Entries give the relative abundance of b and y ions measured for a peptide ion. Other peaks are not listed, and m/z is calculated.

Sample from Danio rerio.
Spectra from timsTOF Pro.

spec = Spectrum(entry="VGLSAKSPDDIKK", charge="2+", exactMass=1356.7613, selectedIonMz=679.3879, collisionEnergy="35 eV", mz=[270.181,275.208,357.213,388.292,428.250,503.319,556.345,618.346,643.377,715.398,740.430,802.430,855.457,930.525,970.484,1001.563,1083.568,1088.595,1211.663], intensity=[620,740,638,435,426,435,250,92,721,694,370,999,324,462,537,222,213,351,194], label=["b3","y2","b4","y3","b5","y4","b6","y5","b7","y6","b8","y7","b9","y8","b10","y9","b11","y10","b12"])

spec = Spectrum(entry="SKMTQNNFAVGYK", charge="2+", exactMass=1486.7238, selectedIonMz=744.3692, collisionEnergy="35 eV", mz=[216.134,310.176,347.175,367.198,448.222,466.266,537.303,576.281,684.372,690.324,798.414,804.367,912.457,951.435,1022.472,1040.516,1121.541,1141.564,1272.604,1341.626], intensity=[205,232,482,999,482,410,294,89,419,250,178,339,740,241,161,178,357,259,98,107], label=["b2","y2","b3","y3","b4","y4","y5","b5","y6","b6","y7","b7","y8","b8","b9","y9","b10","y10","y11","b12"])

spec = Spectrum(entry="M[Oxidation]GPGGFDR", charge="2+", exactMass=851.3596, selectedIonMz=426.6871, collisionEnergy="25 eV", mz=[205.064,290.146,302.117,437.214,494.236,551.257,648.310,705.331], intensity=[171,285,114,196,557,999,461,487], label=["b2","y2","b3","y3","y4","y5","y6","y7"])

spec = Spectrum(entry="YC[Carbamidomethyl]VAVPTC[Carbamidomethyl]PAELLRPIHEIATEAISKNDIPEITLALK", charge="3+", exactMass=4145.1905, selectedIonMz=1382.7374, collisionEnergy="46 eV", mz=[260.197,324.101,423.170,444.318,494.207,658.450,813.477,884.545,964.041,989.505,997.629,1020.583,1110.569,1441.826], intensity=[768,999,807,615,403,672,845,442,807,864,461,768,461,192], label=["y2","b2","b3","y4","b4","y6","y15^2","y8","y18^2","b17^2","y9","y19^2","b19^2","y13"])

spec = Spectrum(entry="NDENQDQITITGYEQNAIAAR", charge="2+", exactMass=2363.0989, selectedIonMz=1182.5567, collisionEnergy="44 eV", mz=[246.156,317.193,359.120,430.277,473.163,501.314,601.221,615.357,716.248,743.416,844.307,872.458,957.391,1035.522,1058.438,1092.543,1171.523,1193.591,1272.570,1306.675,1407.723], intensity=[387,999,156,394,217,251,353,292,387,333,129,163,285,170,190,156,156,421,163,299,367], label=["y2","y3","b3","y4","b4","y5","b5","y6","b6","y7","b7","y8","b8","y9","b9","y10","b10","y11","b11","y12","y13"])

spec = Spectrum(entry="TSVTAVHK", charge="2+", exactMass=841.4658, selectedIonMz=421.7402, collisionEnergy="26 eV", mz=[284.172,383.240,454.277,555.325,654.393,741.425], intensity=[224,469,897,918,999,530], label=["y2","y3","y4","y5","y6","y7"])

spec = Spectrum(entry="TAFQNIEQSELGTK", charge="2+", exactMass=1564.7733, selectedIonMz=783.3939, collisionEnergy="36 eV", mz=[248.160,305.182,320.160,418.266,448.219,547.309,562.262,634.341,675.346,762.399,804.389,891.442,932.447,1004.526,1019.479,1118.569,1148.522,1246.627,1261.606,1318.627,1393.696], intensity=[42,261,50,177,122,91,83,351,281,222,74,999,38,208,30,380,7,143,28,7,22], label=["y2","y3","b3","y4","b4","y5","b5","y6","b6","y7","b7","y8","b8","y9","b9","y10","b10","y11","b11","b12","y12"])

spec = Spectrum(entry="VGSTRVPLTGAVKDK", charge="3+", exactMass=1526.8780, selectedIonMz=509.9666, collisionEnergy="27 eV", mz=[262.140,300.677,309.184,345.177,349.203,359.708,390.235,405.745,456.269,464.777,484.780,489.303,501.278,520.298,560.340,569.833,600.346,617.362,642.885,686.401,691.394,714.912,718.409,810.483,831.493,911.531,928.546,968.552,1039.589,1284.763], intensity=[439,220,598,288,643,462,469,356,340,515,76,409,394,68,265,235,469,999,379,545,151,969,439,144,310,91,151,76,159,91], label=["y2","b6^2","y6^2","b4","b7^2","y7^2","y3","b8^2","b9^2","y9^2","b10^2","y4","b5","b11^2","y5","b12^2","b6","y6","y12^2","y13^2","b14^2","y14^2","y7","b8","y8","b9","y9","b10","b11","y12"])

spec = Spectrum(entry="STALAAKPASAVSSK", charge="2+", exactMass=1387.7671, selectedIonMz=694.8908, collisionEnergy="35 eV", mz=[234.145,260.124,321.177,373.208,420.245,444.245,491.282,515.282,578.314,643.377,649.352,746.404,874.499,898.499,945.536,969.536,1016.573,1068.605,1129.658,1242.669], intensity=[457,340,174,182,162,352,53,243,182,121,101,999,295,40,210,36,89,81,117,101], label=["y2","b3","y3","b4","y4","b5","y5","b6","y6","b7","y7","y8","y9","b10","y10","b11","y11","b12","y12","b14"])

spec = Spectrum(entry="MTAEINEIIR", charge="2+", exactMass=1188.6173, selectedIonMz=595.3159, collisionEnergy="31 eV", mz=[233.095,401.287,433.175,530.330,644.373,757.457,886.499,957.536,1058.584], intensity=[672,999,545,908,418,218,836,836,363], label=["b2","y3","b4","y4","y5","y6","y7","y8","y9"])

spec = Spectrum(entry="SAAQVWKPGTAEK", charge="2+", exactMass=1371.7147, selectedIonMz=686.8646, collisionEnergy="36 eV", mz=[276.155,347.193,358.172,448.240,457.241,505.262,602.314,643.320,730.409,771.415,868.468,916.489,1015.557,1026.537,1143.616,1214.653], intensity=[55,152,975,73,731,280,999,183,323,347,201,67,122,55,195,268], label=["y2","y3","b4","y4","b5","y5","y6","b6","y7","b7","b8","y8","y9","b10","y10","y11"])

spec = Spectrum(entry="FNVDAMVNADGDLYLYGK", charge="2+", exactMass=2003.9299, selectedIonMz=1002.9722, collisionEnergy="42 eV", mz=[262.119,361.187,367.198,476.214,480.282,547.251,643.345,678.292,756.429,777.360,871.456,891.403,928.477,962.440,1043.504,1077.467,1114.542,1134.488,1228.584,1327.653,1362.599,1458.693,1525.663,1529.730], intensity=[380,238,999,110,263,871,293,373,278,439,48,209,88,37,457,220,230,95,597,154,40,150,121,150], label=["b2","b3","y3","b4","y4","b5","y5","b6","y6","b7","y7","b8","y8","b9","y9","b10","y10","b11","y11","y12","b13","y13","b14","y14"])